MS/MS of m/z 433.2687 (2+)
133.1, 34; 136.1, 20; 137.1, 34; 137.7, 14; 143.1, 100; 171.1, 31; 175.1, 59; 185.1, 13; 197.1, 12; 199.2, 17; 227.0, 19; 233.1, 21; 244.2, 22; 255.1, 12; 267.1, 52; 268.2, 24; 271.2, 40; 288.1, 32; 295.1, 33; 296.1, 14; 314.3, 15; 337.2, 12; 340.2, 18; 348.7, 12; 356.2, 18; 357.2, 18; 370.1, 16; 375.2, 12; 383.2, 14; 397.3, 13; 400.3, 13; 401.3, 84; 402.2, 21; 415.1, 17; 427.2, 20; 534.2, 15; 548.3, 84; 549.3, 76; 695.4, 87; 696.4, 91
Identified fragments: 175.1: y1 +R, 288.1: y2 +L, 401.3: y3 +L, 548.3: y4 +F, 695.4: y5 +F, 171.1: b2 +GL, 143.1: a2, 402.2: y3 13C
Assignment: GLFFLLR
Confidence in the match: 0.90
Alternatives: GLFFILR [0.10]
These differ only by I and L, which have the same mass.
Modified residues: none | Calculated mass: 864.5222 Da | Precursor mass error: +0.8 ppm | Backbone bonds with an ion: 5 of 6 | Measured neutral mass: 864.523 Da | Residues whose order the peaks leave open: G1-L2

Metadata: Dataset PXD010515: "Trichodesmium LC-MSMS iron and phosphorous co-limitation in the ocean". Organism(s): Trichodesmium erythraeum IMS101. Sample conditions: strain: IMS101. Digested with trypsin. Data acquired on Orbitrap Fusion. Fragment m/z values are accurate only to about 0.5.